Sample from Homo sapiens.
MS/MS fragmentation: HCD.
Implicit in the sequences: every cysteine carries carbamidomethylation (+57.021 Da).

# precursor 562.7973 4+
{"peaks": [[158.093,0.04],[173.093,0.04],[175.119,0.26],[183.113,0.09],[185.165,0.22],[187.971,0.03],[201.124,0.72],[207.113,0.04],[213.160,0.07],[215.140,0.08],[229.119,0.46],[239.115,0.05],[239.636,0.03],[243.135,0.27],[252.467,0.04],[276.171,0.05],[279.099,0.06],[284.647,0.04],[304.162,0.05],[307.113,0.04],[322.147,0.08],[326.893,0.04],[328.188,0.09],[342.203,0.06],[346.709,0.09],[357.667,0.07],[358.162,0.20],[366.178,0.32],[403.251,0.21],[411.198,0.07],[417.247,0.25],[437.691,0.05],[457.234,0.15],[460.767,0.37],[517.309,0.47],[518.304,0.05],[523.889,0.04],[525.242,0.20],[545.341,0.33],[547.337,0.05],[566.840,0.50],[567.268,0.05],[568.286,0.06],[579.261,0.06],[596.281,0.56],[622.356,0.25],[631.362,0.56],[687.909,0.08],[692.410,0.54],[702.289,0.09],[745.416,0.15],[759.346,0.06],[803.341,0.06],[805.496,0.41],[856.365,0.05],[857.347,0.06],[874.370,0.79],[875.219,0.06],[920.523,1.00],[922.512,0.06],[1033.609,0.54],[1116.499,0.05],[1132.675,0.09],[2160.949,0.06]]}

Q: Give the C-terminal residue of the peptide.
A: Arginine, i.e. R.

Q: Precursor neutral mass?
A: Neutral mass: 2247.160 Da; formula: (m/z − 1.00728) × 4.

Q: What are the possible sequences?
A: ATTHNAYDLEVIDIFKIER (near certain)

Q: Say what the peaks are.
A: 158.093 y1-NH3 | 173.093 b2 | 175.119 y1 | 185.165 internal VI-CO | 201.124 internal DL-CO | 213.160 internal VI | 215.140 internal LE-CO | 229.119 internal DL | 239.115 internal TH | 243.135 internal LE | 276.171 internal FK | 279.099 internal YD | 304.162 y2 | 328.188 internal VID | 342.203 internal LEV | 346.709 y5(2+) | 358.162 internal DLE | 403.251 y6(2+) | 411.198 b4 | 417.247 y3 | 437.691 b8(2+) | 457.234 internal DLEV | 460.767 y7(2+) | 517.309 y8(2+) | 525.242 b5 | 545.341 y4 | 566.840 y9(2+) | 568.286 a6 | 579.261 b6-NH3 | 596.281 b6 | 622.356 y10-H2O(2+) | 631.362 y10(2+) | 687.909 y11(2+) | 692.410 y5 | 745.416 y12(2+) | 759.346 b7 | 805.496 y6 | 856.365 b8-H2O | 857.347 b8-NH3 | 874.370 b8 | 920.523 y7 | 1033.609 y8 | 1116.499 b10 | 1132.675 y9

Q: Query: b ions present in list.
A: b2, b4, b5, b6, b7, b8 and b10.